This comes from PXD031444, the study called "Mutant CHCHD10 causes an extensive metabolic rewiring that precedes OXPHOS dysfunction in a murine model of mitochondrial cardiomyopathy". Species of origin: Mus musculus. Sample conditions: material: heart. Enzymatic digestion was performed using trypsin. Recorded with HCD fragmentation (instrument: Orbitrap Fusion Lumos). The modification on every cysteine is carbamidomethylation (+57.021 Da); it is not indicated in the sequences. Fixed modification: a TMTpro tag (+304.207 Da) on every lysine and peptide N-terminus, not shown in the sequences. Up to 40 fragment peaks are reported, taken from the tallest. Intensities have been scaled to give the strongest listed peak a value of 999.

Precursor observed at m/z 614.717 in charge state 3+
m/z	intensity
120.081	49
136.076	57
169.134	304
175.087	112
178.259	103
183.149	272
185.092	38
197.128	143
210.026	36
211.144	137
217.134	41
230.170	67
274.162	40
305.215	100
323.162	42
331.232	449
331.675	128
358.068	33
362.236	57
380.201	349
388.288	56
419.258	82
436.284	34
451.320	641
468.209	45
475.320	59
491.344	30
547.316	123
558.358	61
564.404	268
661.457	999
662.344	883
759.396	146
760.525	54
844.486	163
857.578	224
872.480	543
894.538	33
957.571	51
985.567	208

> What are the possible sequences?
  NQDPIIPVPLK, 0.99

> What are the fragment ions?
y1 = 451.32, y2 = 564.40, y3 = 661.46, y3++ = 331.23, y4 = 760.53, y5 = 857.58, b1 = 419.26, b2 = 547.32, b3 = 662.34, b4 = 759.40, b5 = 872.48, b6 = 985.57, a5 = 844.49, a6 = 957.57, int. PV-CO = 169.13, int. PI-CO = 183.15, int. PV = 197.13, int. PI = 211.14, whole tag = 305.22

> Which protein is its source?
Microtubule-associated protein 6 (Map6, Q7TSJ2), residues 841 to 851.

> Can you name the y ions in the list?
y1, y2, y3, y4 and y5.

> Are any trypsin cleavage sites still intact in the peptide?
Count: 0.

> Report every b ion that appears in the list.
b1, b2, b3, b4, b5 and b6.